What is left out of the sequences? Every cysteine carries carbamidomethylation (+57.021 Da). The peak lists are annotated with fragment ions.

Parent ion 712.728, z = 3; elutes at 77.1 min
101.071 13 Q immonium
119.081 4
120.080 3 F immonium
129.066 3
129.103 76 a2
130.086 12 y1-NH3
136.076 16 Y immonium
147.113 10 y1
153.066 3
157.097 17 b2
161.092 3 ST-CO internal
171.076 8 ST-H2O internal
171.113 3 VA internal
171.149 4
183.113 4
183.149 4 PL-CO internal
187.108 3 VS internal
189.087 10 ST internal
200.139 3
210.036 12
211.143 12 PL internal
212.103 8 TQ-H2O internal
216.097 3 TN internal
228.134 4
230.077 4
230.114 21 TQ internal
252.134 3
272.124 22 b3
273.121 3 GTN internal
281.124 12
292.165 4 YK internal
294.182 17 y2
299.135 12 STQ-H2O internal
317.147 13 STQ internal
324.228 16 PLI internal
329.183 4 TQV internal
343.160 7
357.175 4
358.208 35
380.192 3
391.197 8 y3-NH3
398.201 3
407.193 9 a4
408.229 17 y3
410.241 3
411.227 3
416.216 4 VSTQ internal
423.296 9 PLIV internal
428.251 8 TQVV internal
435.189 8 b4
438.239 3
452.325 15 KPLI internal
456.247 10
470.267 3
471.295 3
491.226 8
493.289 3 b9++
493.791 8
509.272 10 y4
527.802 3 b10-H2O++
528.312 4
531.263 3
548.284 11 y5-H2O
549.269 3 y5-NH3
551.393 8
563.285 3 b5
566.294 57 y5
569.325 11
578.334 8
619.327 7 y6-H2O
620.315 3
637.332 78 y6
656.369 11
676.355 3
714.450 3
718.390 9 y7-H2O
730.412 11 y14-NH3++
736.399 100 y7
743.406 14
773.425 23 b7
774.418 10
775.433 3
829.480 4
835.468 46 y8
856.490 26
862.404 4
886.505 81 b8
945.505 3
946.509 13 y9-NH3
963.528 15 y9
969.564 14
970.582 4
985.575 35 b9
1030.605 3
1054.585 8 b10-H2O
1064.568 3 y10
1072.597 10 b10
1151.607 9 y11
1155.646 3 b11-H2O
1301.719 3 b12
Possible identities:
- GVDYKPLIVSTQVVAGTNFK	very strong
Backbone bonds with an ion: 17 of 19
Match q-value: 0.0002
From protein: Cystatin domain-containing protein (CD630_05870, Q189C9)
Residues: 31-50
Species: Clostridioides difficile
Another precursor seems to contribute: AGVDLIISGAGLPNK, 2+, precursor 712.91. Ions: b2 129.066, b3 228.134, b4 343.160, y3 358.208, b5 456.247, y4 471.295, y5 528.312, y7 656.369, y8 743.406, y9 856.490

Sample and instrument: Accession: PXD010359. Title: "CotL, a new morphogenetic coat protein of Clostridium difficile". Sample species: Clostridioides difficile 630. Sample conditions: strain: 630; material: spores; extract: total spore proteins, urea 8 M. Digestion: trypsin. MS instrument: Q Exactive HF | fragmentation: HCD.